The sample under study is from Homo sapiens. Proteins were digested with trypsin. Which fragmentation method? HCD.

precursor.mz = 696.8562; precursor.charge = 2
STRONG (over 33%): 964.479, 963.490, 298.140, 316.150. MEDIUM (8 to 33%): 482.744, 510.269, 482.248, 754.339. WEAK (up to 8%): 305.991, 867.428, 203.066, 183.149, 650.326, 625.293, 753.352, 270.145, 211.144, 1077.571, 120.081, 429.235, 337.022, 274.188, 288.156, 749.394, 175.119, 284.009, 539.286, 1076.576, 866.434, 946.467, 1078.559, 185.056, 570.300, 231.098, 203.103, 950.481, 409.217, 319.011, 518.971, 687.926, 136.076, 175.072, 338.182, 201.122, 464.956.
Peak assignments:
175.119 y1
338.182 y2
409.217 y3
510.269 y4
625.293 y5
754.339 y6
867.428 y7
964.479 y8
482.744 y8++
1077.571 y9
539.286 y9++
203.066 b2
316.150 b3
429.235 b4
946.467 y8-H2O
185.056 b2-H2O
298.140 b3-H2O
175.072 a2
288.156 a3
183.149 LP-CO internal
201.122 SL internal
211.144 LP internal
136.076 imm. Y
Leading candidate: DSLLPLQ[+0.9840]DTAYR (firm)
Mods: deamidation on Q7
Formula: C61H97N15O22
Calculated monoisotopic mass: 1391.6933 Da
Error: +3.3 ppm
Matched intensity: 69%
Backbone bonds with an ion: 10 of 11
Protein: Transcription factor Gibbin (AHDC1, Q5TGY3)
Residues: 1554-1565
Organism: Homo sapiens